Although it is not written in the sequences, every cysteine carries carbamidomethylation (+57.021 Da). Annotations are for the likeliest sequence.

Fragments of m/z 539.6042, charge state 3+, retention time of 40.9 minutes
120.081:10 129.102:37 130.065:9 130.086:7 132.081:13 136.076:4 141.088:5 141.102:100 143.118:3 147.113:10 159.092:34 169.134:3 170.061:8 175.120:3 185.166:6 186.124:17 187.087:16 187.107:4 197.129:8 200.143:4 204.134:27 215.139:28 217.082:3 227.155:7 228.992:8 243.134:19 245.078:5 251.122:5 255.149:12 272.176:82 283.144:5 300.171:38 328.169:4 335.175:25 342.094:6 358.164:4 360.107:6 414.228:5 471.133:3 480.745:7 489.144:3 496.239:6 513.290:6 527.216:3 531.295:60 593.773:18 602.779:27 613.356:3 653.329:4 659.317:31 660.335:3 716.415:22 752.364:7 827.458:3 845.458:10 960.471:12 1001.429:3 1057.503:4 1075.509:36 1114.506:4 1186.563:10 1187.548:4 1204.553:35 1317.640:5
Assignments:
- a2, 272.176
- y5, 531.295
- b2, 300.171
- y1-18, 129.102
- y10, 1075.509
- y11, 1204.553
- W immonium, 159.092
- y12(2+), 659.317
- IE-28 internal, 215.139
- y11(2+), 602.779
- y2, 204.134
- y3, 335.175
- y7, 716.415
- IE internal, 243.134
- y11-18(2+), 593.773
- y2-18, 186.124
- y1, 147.113
- y8, 845.458
- PV internal, 197.129
- y9(2+), 480.745
- y1-17, 130.086
- y13(2+), 752.364
- ED internal, 245.078
- y12, 1317.640
- y8-18(2+), 414.228
- IED internal, 358.164
- PVM internal, 328.169
- y2-17, 187.107
- y10-18, 1057.503
- PV-28 internal, 169.134
- EDDE internal, 489.144
- ED-28 internal, 217.082
Possible identities:
* IWIEDDEGKPVMGK, 0.99
Modified residues: none; Elemental formula: C72H113N17O23S; Mass error: -0.5 ppm; Explained intensity: 68%; Bonds covered: 11 of 13; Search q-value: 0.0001

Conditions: Experimental condition: organism: Metallosphaera javensis; material: whole cells; treatment: none (host monoculture). The digest was prepared with trypsin. Mass spectrometer: Orbitrap Exploris 480. Fragmentation method: HCD.